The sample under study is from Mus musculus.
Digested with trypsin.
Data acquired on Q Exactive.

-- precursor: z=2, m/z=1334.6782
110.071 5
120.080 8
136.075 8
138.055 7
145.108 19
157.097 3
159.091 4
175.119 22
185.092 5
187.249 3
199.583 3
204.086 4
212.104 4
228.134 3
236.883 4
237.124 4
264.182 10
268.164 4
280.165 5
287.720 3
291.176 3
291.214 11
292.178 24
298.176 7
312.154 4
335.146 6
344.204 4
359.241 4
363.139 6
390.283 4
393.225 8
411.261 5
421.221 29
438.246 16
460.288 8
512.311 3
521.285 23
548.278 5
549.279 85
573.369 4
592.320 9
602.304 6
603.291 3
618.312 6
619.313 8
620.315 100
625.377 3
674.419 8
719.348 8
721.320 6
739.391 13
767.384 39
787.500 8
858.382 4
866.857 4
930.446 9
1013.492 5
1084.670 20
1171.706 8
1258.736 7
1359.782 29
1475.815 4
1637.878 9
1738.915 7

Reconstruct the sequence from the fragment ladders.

The precursor appears at m/z 1334.6782 with charge 2+; its neutral mass is 2667.342 Da.

Stepping through the y ions from the C-terminus, beginning from water plus a proton (19.018):
y1 175.119: +156.101 = R
y3 359.241: +184.122 = a gap that fits A + L/I (order open)
y4 460.288: +101.047 = T
y5 573.369: +113.081 = L/I
y6 674.419: +101.050 = T
y7 787.500: +113.081 = L/I
y? 1084.670: +297.170 = residues not identified by this step
y? 1171.706: +87.036 = S
y? 1258.736: +87.030 = S
y? 1359.782: +101.046 = T
y? 1637.878: +278.096 = a gap that fits D + Y, or F + M (order open)
y? 1738.915: +101.037 = T
Last y -> MH+ (whole peptide): 929.43 = residues not identified by this step

The b series is read from the N-terminus and starts from a proton (1.007):
b1 292.178: +291.171 = F with the terminal +144.10
b2 421.221: +129.043 = E
b3 549.279: +128.058 = Q
b4 620.315: +71.036 = A
b5 767.384: +147.069 = F
b6 930.446: +163.062 = Y

Combined: [iTRAQ4plex]-FEQAFYT[278.096 Da]TSS[297.170 Da]LTLT[184.122 Da]R. These steps give only the mass of each gap. I and L are not distinguished.

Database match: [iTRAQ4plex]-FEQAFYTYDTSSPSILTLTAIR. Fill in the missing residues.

278.096 = YD (calculated 278.090)
297.170 = PSI (calculated 297.169)
184.122 = AI (calculated 184.121)
Its calculated mass is 2667.355 Da, and the precursor gives 2667.342.

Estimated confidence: near certain
Assignments: [(175.119, "y1"), (359.241, "y3"), (460.288, "y4"), (573.369, "y5"), (674.419, "y6"), (787.500, "y7"), (1084.670, "y10"), (1171.706, "y11"), (1258.736, "y12"), (1359.782, "y13"), (1637.878, "y15"), (1738.915, "y16"), (292.178, "b1"), (421.221, "b2"), (549.279, "b3"), (620.315, "b4"), (767.384, "b5"), (930.446, "b6"), (602.304, "b4-H2O"), (603.291, "b4-NH3"), (1013.492, "b7-H2O"), (264.182, "a1"), (393.225, "a2"), (521.285, "a3"), (592.320, "a4"), (739.391, "a5"), (157.097, "SP-CO internal"), (185.092, "SP internal"), (280.165, "PSI-H2O internal"), (298.176, "PSI internal"), (411.261, "PSIL internal"), (512.311, "PSILT internal"), (120.080, "imm. F"), (136.075, "imm. Y"), (145.108, "whole tag")]